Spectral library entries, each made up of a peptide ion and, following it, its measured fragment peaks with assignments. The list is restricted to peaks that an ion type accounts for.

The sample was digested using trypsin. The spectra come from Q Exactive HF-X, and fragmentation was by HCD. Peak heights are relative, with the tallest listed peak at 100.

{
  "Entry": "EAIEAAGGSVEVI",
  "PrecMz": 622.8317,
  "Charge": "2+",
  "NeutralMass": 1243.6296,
  "mz": [102.057, 132.104, 201.091, 213.162, 231.174, 296.165, 314.175, 425.213, 443.225, 496.247, 514.259, 567.284, 585.296, 699.343, 768.361, 786.372, 867.436, 1014.487],
  "intensity": [77, 91, 46, 15, 100, 23, 33, 26, 19, 30, 25, 25, 40, 25, 57, 34, 44, 33],
  "annotation": ["a1", "y1", "b2", "y2-H2O", "y2", "b3-H2O", "b3", "b4-H2O", "b4", "b5-H2O", "b5", "b6-H2O", "b6", "b8", "b9-H2O", "b9", "b10-H2O", "b11"]
}
ID confidence: 99%

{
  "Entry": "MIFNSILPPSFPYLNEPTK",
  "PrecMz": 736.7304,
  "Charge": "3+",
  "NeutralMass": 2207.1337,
  "mz": [120.083, 129.104, 130.088, 136.078, 147.115, 217.140, 229.122, 245.135, 264.137, 282.148, 345.219, 429.216, 481.259, 588.308, 593.277, 695.364, 701.393, 864.450, 865.454, 961.515, 1292.654, 1389.701],
  "intensity": [53, 27, 26, 28, 65, 15, 100, 13, 10, 10, 13, 8, 33, 8, 8, 37, 12, 11, 12, 32, 11, 8],
  "annotation": ["Imm-F", "y1-H2O", "y1-NH3", "Imm-Y", "y1", "a2", "y4-NH3 2+", "b2", "internal PPS-H2O", "internal PPS", "y3", "internal PPSF", "y8 2+", "y5", "b5", "y12 2+", "y6", "y7", "y7 isotope", "y8", "y11", "y12"]
}
ID confidence: 99%